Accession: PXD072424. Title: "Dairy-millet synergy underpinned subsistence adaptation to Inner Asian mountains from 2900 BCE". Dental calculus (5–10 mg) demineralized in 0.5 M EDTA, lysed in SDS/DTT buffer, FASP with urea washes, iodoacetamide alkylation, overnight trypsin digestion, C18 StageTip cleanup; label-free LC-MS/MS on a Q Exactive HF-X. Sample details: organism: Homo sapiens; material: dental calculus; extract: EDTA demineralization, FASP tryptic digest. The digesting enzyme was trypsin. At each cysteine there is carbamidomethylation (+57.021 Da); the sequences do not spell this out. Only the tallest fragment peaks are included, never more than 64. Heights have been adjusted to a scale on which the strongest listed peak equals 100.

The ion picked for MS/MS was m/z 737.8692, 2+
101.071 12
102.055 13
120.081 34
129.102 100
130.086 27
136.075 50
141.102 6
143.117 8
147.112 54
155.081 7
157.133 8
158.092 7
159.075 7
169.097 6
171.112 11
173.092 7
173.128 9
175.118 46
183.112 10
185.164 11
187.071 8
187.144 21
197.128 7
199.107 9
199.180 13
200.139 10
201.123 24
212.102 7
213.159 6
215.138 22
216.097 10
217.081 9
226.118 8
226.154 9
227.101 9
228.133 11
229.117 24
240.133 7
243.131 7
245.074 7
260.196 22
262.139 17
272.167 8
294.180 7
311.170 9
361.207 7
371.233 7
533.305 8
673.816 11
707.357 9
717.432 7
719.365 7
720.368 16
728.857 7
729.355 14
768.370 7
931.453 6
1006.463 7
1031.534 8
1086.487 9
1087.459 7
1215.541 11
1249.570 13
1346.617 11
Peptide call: KPGGGFYTYDELK, 0.99
PTMs: none | Elemental formula: C69H99N15O21 | Bonds covered: 6 of 12 | Observed mass: 1473.724 Da | Order not fixed by the main ion series: G3-Y7, T8-D10
Identified fragments:
  102.055 imm(E)
  120.081 imm(F)
  129.102 y1-H2O
  130.086 y1-NH3
  136.075 imm(Y)
  147.112 y1
  212.102 int PGG
  226.154 b2
  260.196 y2
  371.233 y3-H2O
  673.816 y12++
  707.357 b7
  728.857 p-H2O++
  729.355 p-NH3++
  768.370 y6
  1086.487 b10
  1215.541 b11
  1249.570 y11
  1346.617 y12